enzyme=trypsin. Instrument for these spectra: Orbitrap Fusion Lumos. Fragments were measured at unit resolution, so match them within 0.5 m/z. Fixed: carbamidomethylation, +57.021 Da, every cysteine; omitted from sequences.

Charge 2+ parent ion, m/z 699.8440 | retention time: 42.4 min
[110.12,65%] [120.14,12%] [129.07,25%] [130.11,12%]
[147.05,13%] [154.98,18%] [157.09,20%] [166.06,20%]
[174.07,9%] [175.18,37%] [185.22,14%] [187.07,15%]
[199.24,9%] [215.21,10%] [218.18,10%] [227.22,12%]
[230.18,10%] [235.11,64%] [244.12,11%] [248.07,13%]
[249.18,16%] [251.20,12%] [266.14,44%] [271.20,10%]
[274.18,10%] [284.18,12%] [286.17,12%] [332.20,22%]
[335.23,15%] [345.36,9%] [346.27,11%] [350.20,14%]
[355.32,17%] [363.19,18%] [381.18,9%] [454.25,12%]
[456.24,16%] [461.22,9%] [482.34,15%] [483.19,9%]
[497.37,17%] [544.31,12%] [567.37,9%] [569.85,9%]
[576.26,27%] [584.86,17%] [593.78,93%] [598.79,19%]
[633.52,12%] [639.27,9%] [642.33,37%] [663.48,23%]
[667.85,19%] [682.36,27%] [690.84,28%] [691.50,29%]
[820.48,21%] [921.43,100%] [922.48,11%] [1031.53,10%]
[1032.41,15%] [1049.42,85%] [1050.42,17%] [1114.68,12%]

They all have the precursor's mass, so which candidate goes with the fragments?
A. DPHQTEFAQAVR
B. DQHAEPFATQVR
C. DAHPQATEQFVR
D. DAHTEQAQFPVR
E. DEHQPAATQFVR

DPHQTEFAQAVR (A).

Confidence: confident
Interpreted peaks: 110.12 Imm-H; 120.14 Imm-F; 157.09 y1-H2O; 175.18 y1; 185.22 a2; 274.18 y2; 332.20 b3-H2O; 345.36 y3; 350.20 b3; 456.24 y4-NH3; 461.22 b4-NH3; 544.31 y5; 593.78 y10²⁺; 642.33 y11²⁺; 690.84 parent-H2O²⁺; 820.48 y7; 921.43 y8; 922.48 y8 isotope; 1031.53 y9-H2O; 1049.42 y9; 1050.42 y9 isotope